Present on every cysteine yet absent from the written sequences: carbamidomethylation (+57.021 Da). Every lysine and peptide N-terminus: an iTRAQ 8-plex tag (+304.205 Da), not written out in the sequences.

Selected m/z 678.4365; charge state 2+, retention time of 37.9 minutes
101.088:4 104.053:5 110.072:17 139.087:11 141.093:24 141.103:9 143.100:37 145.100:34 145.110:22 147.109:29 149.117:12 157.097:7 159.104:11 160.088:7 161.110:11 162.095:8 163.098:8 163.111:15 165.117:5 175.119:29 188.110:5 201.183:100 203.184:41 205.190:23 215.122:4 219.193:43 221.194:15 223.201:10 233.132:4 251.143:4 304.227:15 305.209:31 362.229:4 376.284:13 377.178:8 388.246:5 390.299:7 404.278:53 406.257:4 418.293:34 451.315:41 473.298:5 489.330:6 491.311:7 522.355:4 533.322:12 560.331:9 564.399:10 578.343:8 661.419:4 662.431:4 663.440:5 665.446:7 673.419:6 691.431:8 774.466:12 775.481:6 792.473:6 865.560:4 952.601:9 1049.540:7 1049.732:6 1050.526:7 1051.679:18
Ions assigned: 451.315: y1, 564.399: y2, 665.446: y3, 865.560: y5, 952.601: y6, 404.278: b1, 491.311: b2, 578.343: b3, 691.431: b4, 792.473: b5, 473.298: b2-H2O, 560.331: b3-H2O, 673.419: b4-H2O, 774.466: b5-H2O, 376.284: a1, 305.209: tag ion
Candidates:
1. VSSLTLK | 0.99
Mass error: -4.5 ppm; Cleavages seen: 6 of 6; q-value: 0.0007; From protein: Neural cell adhesion molecule 1 (NCAM1, P13591); Species: Homo sapiens; Residues the ladder does not order: none

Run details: The sample comes from Homo sapiens. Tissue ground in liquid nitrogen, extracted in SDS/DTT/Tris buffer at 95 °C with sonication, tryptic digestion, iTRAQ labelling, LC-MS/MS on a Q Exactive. Sample details: material: uterosacral ligament connective tissue. Protease for the digest: trypsin. Acquisition instrument: Q Exactive.